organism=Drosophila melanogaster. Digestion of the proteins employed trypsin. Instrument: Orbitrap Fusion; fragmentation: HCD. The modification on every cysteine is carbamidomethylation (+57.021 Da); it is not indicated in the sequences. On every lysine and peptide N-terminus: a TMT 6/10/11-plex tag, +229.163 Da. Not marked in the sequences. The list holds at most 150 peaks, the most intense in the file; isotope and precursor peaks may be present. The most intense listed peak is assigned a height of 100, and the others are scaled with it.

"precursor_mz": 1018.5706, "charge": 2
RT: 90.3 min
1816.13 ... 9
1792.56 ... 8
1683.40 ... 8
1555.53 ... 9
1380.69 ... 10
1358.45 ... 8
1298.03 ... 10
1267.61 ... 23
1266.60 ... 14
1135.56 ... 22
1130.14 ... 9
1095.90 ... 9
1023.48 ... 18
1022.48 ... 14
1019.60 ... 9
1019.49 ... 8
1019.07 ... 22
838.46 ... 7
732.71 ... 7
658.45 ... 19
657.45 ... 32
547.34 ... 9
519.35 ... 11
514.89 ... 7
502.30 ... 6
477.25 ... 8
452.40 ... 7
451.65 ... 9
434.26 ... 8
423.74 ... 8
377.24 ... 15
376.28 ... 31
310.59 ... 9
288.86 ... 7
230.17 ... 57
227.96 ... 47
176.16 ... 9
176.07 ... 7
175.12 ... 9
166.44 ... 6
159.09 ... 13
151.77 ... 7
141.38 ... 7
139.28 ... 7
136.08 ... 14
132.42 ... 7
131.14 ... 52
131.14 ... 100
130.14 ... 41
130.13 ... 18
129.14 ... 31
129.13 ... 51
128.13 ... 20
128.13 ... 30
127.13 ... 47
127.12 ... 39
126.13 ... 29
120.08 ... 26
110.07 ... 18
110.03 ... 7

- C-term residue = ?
  K (lysine).

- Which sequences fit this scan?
    FGLEGCEIMIPALK	very high, 99%

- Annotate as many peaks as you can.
  120.08 [imm(F)], 126.13 [tag reporter], 127.12 [tag reporter], 127.13 [tag reporter], 128.13 [tag reporter], 128.13 [tag reporter], 129.13 [tag reporter], 129.14 [tag reporter], 130.13 [tag reporter], 130.14 [tag reporter], 131.14 [tag reporter], 131.14 [tag reporter], 230.17 [cleaved tag], 376.28 [y1], 377.24 [b1], 434.26 [b2], 519.35 [a3], 547.34 [b3], 657.45 [y4], 658.45 [y4 isotope], 1022.48 [b7], 1135.56 [b8], 1266.60 [b9]

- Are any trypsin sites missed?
  It has none.

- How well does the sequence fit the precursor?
  With a calculated m/z of 1018.5699, the error comes to +0.7 ppm.